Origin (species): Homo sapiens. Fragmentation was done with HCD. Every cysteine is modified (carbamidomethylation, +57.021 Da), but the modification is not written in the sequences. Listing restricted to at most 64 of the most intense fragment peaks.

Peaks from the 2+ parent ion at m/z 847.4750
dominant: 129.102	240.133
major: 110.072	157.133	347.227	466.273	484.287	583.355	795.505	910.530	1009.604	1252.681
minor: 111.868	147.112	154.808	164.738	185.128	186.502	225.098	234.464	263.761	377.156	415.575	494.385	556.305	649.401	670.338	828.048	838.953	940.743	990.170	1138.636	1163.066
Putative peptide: ALEKNEVDLVVHSLK (almost certain)
Chemical formula: C75H128N20O24; Monoisotopic mass: 1692.9410 Da; Share of listed intensity explained: 71%; Backbone bonds with an ion: 10 of 14; Protein's organism: Homo sapiens; Order not shown by the fragments: A1-L2, E3-K4, L9-V10, S13-L14
Fragment ions:
| m/z | ion |
|---|---|
| 110.072 | imm. H |
| 129.102 | y1-H2O |
| 147.112 | y1 |
| 157.133 | a2 |
| 185.128 | b2 |
| 225.098 | internal HS |
| 347.227 | y3 |
| 466.273 | y4-H2O |
| 484.287 | y4 |
| 556.305 | b5 |
| 583.355 | y5 |
| 795.505 | y7 |
| 838.953 | precursor-NH3++ |
| 910.530 | y8 |
| 1009.604 | y9 |
| 1138.636 | y10 |
| 1252.681 | y11 |